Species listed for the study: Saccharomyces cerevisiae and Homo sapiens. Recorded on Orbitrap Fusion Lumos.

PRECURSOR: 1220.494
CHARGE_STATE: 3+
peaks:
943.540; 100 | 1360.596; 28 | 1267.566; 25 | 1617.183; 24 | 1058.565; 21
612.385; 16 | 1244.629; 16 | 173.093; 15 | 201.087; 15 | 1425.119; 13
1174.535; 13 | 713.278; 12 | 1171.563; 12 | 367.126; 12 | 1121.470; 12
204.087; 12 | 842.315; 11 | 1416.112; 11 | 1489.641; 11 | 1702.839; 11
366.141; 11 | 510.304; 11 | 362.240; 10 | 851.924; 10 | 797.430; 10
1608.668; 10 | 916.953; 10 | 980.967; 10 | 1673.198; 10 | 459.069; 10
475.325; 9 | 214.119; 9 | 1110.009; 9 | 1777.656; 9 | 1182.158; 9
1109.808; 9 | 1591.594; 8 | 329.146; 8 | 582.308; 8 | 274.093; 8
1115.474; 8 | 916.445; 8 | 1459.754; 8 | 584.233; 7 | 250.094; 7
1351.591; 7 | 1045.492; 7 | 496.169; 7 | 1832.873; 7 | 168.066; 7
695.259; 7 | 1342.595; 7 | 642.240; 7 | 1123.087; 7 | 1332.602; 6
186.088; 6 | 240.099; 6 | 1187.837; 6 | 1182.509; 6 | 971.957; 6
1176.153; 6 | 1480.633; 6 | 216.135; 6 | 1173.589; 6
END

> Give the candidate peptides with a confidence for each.
AEQGS[Phospho]EEEGEGEEEEEEGGESKADDPYAHLSKK - 0.99

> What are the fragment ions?
173.093: a2, 186.088: QG internal, 201.087: b2, 216.135: SK internal, 329.146: b3, 362.240: y3, 475.325: y4, 582.308: PYAHL internal, 584.233: b6-H3PO4, 612.385: y5, 713.278: b7-H3PO4, 842.315: b8-H3PO4, 851.924: y16²⁺, 916.445: y17²⁺, 916.953: y17²⁺ isotope, 943.540: y8, 971.957: y18-H2O²⁺, 980.967: y18²⁺, 1045.492: y19²⁺, 1058.565: y9, 1110.009: y20²⁺, 1173.589: y10, 1174.535: y21²⁺, 1187.837: parent-H3PO4³⁺, 1244.629: y11, 1267.566: y23²⁺, 1351.591: y25-H2O²⁺, 1360.596: y25²⁺, 1416.112: y26-H2O²⁺, 1425.119: y26²⁺, 1459.754: y13, 1480.633: y27-H2O²⁺, 1489.641: y27²⁺, 1617.183: y30-H3PO4²⁺, 1702.839: y16